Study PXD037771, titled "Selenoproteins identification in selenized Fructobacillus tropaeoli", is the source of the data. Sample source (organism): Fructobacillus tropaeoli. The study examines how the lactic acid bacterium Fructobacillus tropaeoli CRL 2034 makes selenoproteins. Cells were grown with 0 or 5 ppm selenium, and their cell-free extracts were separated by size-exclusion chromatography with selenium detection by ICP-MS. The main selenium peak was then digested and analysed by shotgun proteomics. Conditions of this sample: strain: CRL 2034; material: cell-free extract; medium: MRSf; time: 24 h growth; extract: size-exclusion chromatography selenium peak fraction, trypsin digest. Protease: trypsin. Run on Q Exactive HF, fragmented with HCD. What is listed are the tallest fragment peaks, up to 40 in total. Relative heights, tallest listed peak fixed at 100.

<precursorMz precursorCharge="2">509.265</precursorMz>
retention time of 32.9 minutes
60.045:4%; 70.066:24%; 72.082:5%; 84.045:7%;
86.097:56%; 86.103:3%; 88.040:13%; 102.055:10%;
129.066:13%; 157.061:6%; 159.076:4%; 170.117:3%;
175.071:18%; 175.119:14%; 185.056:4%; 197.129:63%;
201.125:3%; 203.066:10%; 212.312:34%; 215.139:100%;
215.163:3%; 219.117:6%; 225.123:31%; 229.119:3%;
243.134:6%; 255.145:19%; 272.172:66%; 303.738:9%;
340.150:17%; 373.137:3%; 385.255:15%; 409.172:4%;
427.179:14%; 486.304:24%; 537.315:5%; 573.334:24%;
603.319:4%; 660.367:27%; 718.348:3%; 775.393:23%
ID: EIDSSTIPR - 99%
Theoretical neutral mass: 1016.5138 Da; Bonds covered: 7 of 8
Peak identities:
60.045:4% "imm(S)"; 70.066:24% "imm(P)"; 72.082:5% "unassigned"; 84.045:7% "imm(E-H2O)";
86.097:56% "imm(L/I)"; 86.103:3% "unassigned"; 88.040:13% "imm(D)"; 102.055:10% "a1";
129.066:13% "unassigned"; 157.061:6% "int. SS-H2O"; 159.076:4% "unassigned"; 170.117:3% "unassigned";
175.071:18% "int. SS"; 175.119:14% "y1"; 185.056:4% "int. DS-H2O"; 197.129:63% "unassigned";
201.125:3% "int. ID-CO"; 203.066:10% "int. DS"; 212.312:34% "unassigned"; 215.139:100% "a2";
215.163:3% "unassigned"; 219.117:6% "unassigned"; 225.123:31% "b2-H2O"; 229.119:3% "int. ID";
243.134:6% "b2"; 255.145:19% "y2-NH3"; 272.172:66% "y2"; 303.738:9% "unassigned";
340.150:17% "b3-H2O"; 373.137:3% "unassigned"; 385.255:15% "y3"; 409.172:4% "unassigned";
427.179:14% "b4-H2O"; 486.304:24% "y4"; 537.315:5% "unassigned"; 573.334:24% "y5";
603.319:4% "unassigned"; 660.367:27% "y6"; 718.348:3% "unassigned"; 775.393:23% "y7"